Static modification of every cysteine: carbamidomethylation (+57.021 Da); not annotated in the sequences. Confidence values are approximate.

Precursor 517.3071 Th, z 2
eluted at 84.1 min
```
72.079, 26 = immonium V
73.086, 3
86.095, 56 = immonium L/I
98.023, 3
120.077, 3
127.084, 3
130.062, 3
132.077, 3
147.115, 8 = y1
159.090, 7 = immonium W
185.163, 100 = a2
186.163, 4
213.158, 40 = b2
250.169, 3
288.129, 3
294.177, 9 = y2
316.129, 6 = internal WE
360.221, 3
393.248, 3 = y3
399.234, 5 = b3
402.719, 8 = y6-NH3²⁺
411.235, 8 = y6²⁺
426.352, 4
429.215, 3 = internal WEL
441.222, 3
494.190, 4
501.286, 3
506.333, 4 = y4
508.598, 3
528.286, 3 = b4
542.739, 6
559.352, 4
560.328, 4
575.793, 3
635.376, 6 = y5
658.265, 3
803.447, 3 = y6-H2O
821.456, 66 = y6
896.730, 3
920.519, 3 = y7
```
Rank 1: LVWELVFK
Conf.: 99%
Formula: C53H80N10O11 | Calculated mass: 1032.6008 Da | Intensity explained: 84% | Backbone bonds with an ion: 7 of 7 | Precursor neutral mass: 1032.600 Da | Residues whose order the peaks leave open: none

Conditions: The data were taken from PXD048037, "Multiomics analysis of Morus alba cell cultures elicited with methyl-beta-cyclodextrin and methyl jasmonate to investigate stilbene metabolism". The biological source of the sample is Morus alba. The sample was digested using trypsin. MS2 spectra: CID, acquired on 6550 iFunnel Q-TOF LC/MS.